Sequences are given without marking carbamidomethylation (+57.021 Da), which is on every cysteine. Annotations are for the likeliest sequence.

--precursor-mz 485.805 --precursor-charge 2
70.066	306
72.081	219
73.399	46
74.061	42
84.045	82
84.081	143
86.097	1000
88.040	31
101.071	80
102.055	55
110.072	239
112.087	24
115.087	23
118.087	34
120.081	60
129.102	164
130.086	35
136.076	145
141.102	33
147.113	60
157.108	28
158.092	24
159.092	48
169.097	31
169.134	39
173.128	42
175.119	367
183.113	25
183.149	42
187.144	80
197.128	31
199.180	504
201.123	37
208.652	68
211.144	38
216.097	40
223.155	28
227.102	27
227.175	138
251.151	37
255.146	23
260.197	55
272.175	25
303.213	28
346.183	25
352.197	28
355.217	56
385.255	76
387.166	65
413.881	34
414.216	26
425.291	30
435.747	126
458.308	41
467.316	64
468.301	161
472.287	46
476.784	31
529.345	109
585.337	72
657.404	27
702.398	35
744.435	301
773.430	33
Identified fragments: 175.119 -> y1, 458.308 -> y4, 529.345 -> y5, 657.404 -> y6, 744.435 -> y7, 227.175 -> b2, 157.108 -> y1-H2O, 158.092 -> y1-NH3, 199.180 -> a2, 173.128 -> internal-IS-CO, 183.113 -> internal-IS-H2O, 201.123 -> internal-IS, 216.097 -> internal-SQ, 72.081 -> imm(V), 84.045 -> imm(Q-NH3), 86.097 -> imm(L/I), 101.071 -> imm(Q), 112.087 -> imm(R-NH3)
Peptide: LISQAAVLR, confident, 99%
Modifications: none
Molecular formula: C43H79N13O12
Monoisotopic mass: 969.5971 Da
Bond coverage: 5 of 8
Precursor neutral mass: 969.595 Da

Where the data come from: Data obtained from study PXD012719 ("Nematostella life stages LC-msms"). Taxonomy: Nematostella vectensis. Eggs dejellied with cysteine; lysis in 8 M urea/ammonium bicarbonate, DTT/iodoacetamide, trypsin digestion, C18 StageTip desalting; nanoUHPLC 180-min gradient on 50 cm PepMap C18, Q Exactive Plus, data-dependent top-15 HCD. The digesting enzyme was trypsin. The spectra were recorded with HCD fragmentation.